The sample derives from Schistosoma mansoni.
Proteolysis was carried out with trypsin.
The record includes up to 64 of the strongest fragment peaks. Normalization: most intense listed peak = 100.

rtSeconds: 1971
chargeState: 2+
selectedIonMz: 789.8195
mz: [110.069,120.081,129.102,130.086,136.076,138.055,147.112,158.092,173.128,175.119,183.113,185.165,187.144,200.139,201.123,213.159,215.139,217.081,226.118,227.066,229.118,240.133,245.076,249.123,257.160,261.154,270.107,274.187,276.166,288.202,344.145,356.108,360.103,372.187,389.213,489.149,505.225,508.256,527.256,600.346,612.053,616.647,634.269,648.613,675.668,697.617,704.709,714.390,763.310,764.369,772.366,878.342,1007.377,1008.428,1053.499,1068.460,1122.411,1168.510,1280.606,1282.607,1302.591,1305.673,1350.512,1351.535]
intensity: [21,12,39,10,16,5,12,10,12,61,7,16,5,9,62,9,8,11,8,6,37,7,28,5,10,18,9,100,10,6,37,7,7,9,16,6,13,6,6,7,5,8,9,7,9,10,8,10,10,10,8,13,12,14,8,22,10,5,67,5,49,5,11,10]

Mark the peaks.
129.102 -> y1-H2O; 130.086 -> y1-NH3; 147.112 -> y1; 201.123 -> a2; 229.118 -> b2; 261.154 -> y2; 344.145 -> b3; 360.103 -> int(DED); 372.187 -> y3-H2O; 489.149 -> int(DEDE); 505.225 -> y4; 634.269 -> y5; 763.310 -> y6; 878.342 -> y7; 1007.377 -> y8; 1122.411 -> y9; 1350.512 -> y11

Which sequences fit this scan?
VEDLDEDEEDENK
P(correct): 99%

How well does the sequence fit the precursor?
Calc. m/z 789.8181, error +1.8 ppm.